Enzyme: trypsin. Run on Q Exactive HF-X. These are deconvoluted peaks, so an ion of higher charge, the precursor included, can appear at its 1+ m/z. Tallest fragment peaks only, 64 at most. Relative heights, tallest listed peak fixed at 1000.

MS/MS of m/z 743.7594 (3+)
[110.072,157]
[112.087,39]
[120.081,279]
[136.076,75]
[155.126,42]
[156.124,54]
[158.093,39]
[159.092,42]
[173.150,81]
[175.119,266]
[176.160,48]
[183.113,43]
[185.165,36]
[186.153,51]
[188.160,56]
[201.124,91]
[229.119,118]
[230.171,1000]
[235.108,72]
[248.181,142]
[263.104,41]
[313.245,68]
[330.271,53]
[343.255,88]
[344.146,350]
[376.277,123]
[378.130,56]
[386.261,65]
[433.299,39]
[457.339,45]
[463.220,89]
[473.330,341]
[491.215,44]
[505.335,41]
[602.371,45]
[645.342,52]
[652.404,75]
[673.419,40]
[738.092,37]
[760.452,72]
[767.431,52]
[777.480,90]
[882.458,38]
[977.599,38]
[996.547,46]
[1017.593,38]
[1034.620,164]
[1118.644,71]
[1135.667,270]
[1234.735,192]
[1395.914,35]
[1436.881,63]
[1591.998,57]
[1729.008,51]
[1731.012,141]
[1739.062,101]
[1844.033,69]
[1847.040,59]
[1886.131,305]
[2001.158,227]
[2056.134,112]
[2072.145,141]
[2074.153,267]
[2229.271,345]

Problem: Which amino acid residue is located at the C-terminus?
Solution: Arginine, symbol R.

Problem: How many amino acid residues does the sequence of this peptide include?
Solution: It has 16 residues.

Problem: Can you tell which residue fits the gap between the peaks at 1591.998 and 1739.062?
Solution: The residue mass of phenylalanine (F) is 147.068, which matches the gap of 147.064.

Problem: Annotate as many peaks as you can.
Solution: 175.12 is y1 +R | 777.48 is y5 | 977.60 is y7 +SL | 1034.62 is y8 +G | 1135.67 is y9 +T | 1234.74 is y10 +V | 1592.00 is y11 +K[+229.1629] | 1739.06 is y12 +F | 1886.13 is y13 +F | 2001.16 is y14 +D | 229.12 is b2 +LD | 344.15 is b3 +D | 491.22 is b4 +F | 158.09 is y1-NH3 | 673.42 is y4-NH3 | 760.45 is y5-NH3 | 1017.59 is y8-NH3 | 1118.64 is y9-NH3 | 201.12 is a2 | 463.22 is a4 | 738.09 is prec-NH3+++ | 2229.27 is prec | 378.13 is internal DDF | 652.40 is internal FFK[+229.1629] | 767.43 is internal DFFK[+229.1629] | 112.09 is imm. R-NH3 | 120.08 is imm. F | 230.17 is tag ion

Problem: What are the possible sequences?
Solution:
1) LDDFFK[+229.1629]VTGSLSSAK[+229.1629]R (confidence 99%)

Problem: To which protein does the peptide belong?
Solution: Flap endonuclease 1 (FEN1, P39748), residues 340 to 355.